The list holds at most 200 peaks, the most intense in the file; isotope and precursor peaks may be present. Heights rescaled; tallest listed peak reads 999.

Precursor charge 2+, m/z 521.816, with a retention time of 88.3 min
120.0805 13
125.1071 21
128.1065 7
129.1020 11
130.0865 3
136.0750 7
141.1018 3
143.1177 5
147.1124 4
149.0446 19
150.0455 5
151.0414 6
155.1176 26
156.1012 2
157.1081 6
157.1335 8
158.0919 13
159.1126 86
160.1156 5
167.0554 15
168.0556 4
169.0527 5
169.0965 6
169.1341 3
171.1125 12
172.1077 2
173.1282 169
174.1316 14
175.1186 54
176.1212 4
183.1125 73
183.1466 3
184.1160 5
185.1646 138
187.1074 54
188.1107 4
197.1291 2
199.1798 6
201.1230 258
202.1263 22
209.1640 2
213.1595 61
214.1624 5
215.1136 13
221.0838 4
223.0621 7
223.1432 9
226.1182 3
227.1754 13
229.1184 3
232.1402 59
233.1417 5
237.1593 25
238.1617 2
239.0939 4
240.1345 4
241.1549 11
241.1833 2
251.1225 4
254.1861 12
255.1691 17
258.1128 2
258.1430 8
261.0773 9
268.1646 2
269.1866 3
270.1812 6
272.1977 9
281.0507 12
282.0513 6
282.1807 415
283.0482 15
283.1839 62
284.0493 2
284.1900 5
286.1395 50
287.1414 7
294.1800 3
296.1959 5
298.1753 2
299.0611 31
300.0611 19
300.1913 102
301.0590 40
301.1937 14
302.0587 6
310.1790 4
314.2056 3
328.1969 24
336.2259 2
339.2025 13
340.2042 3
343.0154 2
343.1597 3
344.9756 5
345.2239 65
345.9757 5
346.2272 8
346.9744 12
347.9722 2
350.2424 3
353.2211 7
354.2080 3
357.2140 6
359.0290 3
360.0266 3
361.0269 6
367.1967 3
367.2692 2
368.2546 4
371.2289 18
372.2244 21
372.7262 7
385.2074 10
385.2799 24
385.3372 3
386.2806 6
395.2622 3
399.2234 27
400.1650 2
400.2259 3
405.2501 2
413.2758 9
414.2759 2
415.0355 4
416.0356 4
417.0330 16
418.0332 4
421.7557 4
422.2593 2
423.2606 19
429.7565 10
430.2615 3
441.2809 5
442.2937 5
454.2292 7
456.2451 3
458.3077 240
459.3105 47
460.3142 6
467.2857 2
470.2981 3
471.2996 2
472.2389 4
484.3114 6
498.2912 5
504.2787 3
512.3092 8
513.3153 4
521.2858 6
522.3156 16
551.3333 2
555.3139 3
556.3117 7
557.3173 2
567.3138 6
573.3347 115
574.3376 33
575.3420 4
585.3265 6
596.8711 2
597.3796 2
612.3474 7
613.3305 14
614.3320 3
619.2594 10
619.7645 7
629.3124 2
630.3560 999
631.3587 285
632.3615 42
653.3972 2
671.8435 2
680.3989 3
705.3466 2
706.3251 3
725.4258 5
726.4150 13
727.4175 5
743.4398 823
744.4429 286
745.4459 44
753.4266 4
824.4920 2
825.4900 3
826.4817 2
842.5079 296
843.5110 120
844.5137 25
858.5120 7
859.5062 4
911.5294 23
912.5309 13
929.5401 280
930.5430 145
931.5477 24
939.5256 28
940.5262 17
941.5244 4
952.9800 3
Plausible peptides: {"LSVLGDILGR": "very strong"}
Theoretical neutral mass: 1041.6182 Da; Explained intensity: 88%; Bond coverage: 9 of 9; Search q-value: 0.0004; Peptide ends: one end was not made by the enzyme
Annotated peaks: 143.1177 [internal LG-CO], 157.1081 [y1-H2O], 158.0919 [y1-NH3], 159.1126 [internal SV-CO], 160.1156 [internal SV-CO iso1], 169.0965 [internal SV-H2O], 171.1125 [internal LG], 173.1282 [a2], 174.1316 [a2 iso1], 175.1186 [y1], 176.1212 [y1 iso1], 183.1125 [b2-H2O], 184.1160 [b2-H2O iso1], 185.1646 [internal VL-CO], 187.1074 [internal SV], 188.1107 [internal SV iso1], 199.1798 [internal IL-CO], 201.1230 [b2], 202.1263 [b2 iso1], 213.1595 [internal VL], 214.1624 [internal VL iso1], 215.1136 [y2-NH3], 227.1754 [internal IL], 229.1184 [internal DI], 232.1402 [y2], 233.1417 [y2 iso1], 270.1812 [internal VLG], 272.1977 [a3], 282.1807 [b3-H2O], 283.1839 [b3-H2O iso1], 284.1900 [b3-H2O iso2], 286.1395 [internal LGD], 287.1414 [internal LGD iso1], 300.1913 [b3], 301.1937 [b3 iso1], 328.1969 [y3-NH3], 345.2239 [y3], 346.2272 [y3 iso1], 357.2140 [internal SVLG], 372.2244 [y7 2+], 372.7262 [y7 2+ iso1], 385.2074 [internal VLGD], 385.2799 [a4], 386.2806 [a4 iso1], 395.2622 [b4-H2O], 399.2234 [internal LGDI], 400.2259 [internal LGDI iso1], 413.2758 [b4], 414.2759 [b4 iso1], 421.7557 [y8 2+], 422.2593 [y8 2+ iso1], 441.2809 [y4-NH3], 458.3077 [y4], 459.3105 [y4 iso1], 460.3142 [y4 iso2], 470.2981 [b5], 556.3117 [y5-NH3], 557.3173 [y5-NH3 iso1], 567.3138 [b6-H2O], 573.3347 [y5], 574.3376 [y5 iso1], 575.3420 [y5 iso2], 585.3265 [b6], 612.3474 [y6-H2O], 613.3305 [y6-NH3], 614.3320 [y6-NH3 iso1], 630.3560 [y6], 631.3587 [y6 iso1], 632.3615 [y6 iso2], 680.3989 [b7-H2O], 725.4258 [y7-H2O], 726.4150 [y7-NH3], 727.4175 [y7-NH3 iso1], 743.4398 [y7], 744.4429 [y7 iso1], 745.4459 [y7 iso2], 824.4920 [y8-H2O], 842.5079 [y8], 843.5110 [y8 iso1], 844.5137 [y8 iso2], 911.5294 [y9-H2O], 912.5309 [y9-H2O iso1], 929.5401 [y9], 930.5430 [y9 iso1], 931.5477 [y9 iso2]

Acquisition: Biological source: Dicentrarchus labrax. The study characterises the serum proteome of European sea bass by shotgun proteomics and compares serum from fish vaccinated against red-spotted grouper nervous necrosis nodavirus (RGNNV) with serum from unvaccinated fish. Experimental condition: material: blood serum. The protein sample was treated with trypsin for digestion. The data come from Orbitrap Exploris 480.